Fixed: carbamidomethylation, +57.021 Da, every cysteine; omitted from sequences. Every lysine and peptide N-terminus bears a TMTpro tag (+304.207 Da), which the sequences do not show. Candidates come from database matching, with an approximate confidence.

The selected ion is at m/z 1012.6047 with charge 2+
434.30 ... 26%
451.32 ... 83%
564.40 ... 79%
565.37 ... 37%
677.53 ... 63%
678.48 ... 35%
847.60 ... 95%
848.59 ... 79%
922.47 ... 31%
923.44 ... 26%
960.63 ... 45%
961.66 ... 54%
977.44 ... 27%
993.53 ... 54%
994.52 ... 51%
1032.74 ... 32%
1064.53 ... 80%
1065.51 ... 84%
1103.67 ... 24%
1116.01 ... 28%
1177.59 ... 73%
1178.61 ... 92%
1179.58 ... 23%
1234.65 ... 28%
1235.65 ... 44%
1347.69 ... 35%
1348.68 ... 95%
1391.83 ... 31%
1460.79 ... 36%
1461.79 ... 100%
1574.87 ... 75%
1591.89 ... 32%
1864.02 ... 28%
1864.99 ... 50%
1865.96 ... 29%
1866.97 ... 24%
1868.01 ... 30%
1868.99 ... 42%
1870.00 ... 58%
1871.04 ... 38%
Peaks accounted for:
451.32 → y1 +K
564.40 → y2 +L
677.53 → y3 +I
847.60 → y5 +GL
960.63 → y6 +L
922.47 → b5
993.53 → b6 +A
1064.53 → b7 +A
1177.59 → b8 +L
1234.65 → b9 +G
1347.69 → b10 +L
1460.79 → b11 +I
434.30 → b1 or y1-17
565.37 → y2 M+1
678.48 → y3 M+1
Possible peptides: {"ESLCQAALGLILK": "firm"}
PTMs: only the fixed ones
Monoisotopic mass: 2023.1997 Da
Mass error: -2.4 ppm
Matched intensity: 40%
Bonds covered: 8 of 12
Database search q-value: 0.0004
Protein match: Methylcrotonoyl-CoA carboxylase subunit alpha, mitochondrial (MCCC1, Q96RQ3)
Residues: 506-518
Taxon: Homo sapiens
Precursor neutral mass: 2023.195 Da
Stretches of unproven order: E1-Q5

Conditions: The sample analysed here came from Homo sapiens. Chemical proteomic (activity-based protein profiling) study of bicyclopyrrolidine acrylamide stereoprobes to find proteins they engage stereoselectively in human cancer cells, leading to a TRMT112 ligand that acts only in the METTL5 complex. These runs are fractions of one TMT multiplex from protein-directed ABPP in Ramos cells pretreated with non-alkyne competitors or DMSO and then with stereomatched alkyne probes. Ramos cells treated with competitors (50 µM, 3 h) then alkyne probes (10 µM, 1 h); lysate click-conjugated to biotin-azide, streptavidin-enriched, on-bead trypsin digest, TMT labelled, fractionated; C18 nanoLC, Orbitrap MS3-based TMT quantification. Sample conditions: strain: Ramos; material: cells; extract: streptavidin enrichment of probe-labelled proteins (protein-directed ABPP); method: TMT multiplex, MS3, Orbitrap; multiplexed conditions: DMSO or competitors FWG-1A, FWG-1B, FWG-2A, FWG-2B (50 µM, 3 h) followed by alkyne probes FWG-3A, FWG-3B, FWG-4A, FWG-4B (10 µM, 1 h); fraction: 10. The peptides result from digestion with trypsin. Fragmentation technique: CID. Fragment m/z values are accurate only to about 0.5.